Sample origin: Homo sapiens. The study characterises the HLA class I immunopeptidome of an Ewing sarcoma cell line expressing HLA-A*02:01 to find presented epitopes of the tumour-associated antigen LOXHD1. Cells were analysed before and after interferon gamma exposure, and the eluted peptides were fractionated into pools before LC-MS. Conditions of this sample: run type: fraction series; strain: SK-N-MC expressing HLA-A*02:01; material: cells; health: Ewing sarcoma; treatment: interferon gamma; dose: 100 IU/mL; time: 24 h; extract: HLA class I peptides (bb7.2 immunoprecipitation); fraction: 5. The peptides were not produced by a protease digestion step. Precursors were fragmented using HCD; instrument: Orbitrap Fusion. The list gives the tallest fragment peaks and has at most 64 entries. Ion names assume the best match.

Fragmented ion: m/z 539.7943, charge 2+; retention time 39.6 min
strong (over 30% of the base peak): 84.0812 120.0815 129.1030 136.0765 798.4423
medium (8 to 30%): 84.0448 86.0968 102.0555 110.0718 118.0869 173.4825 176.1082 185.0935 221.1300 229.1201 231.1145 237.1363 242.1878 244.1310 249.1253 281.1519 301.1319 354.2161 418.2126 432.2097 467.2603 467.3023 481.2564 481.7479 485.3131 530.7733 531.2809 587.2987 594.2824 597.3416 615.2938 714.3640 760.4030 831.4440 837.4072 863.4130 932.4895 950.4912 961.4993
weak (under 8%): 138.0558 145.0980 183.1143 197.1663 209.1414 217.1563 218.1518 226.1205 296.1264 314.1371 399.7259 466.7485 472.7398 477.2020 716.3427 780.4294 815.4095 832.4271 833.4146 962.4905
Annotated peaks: immonium E-H2O at 84.0448, immonium K-NH3 at 84.0812, immonium L/I at 86.0968, immonium E at 102.0555, y1 at 118.0869, immonium Y at 136.0765, b2 at 242.1878, y2 at 281.1519, internal PSE-H2O at 296.1264, internal PSE at 314.1371, b7^2+ at 399.7259, y8-H2O^2+ at 466.7485, b4-H2O at 467.3023, b8-NH3^2+ at 472.7398, internal PSEY at 477.2020, b8^2+ at 481.2564, b4 at 485.3131, p-NH3^2+ at 531.2809, y5 at 594.2824, b7-H2O at 780.4294, b7 at 798.4423, y7 at 837.4072, y8-H2O at 932.4895, y8 at 950.4912, b8 at 961.4993
What it could be:
1. KLKDPSEYV | 99%
Modifications: none
Formula: C49H79N11O16
Bond coverage: 5 of 8
Taxon: Homo sapiens
Residues whose order the peaks leave open: K3-D4, P5-E7
Probable co-eluting peptide: FTADKYHVV (2+), giving y2 at 217.1563, b2 at 249.1253, y3 at 354.2161, y6 at 760.4030, y7 at 831.4440, b7 at 863.4130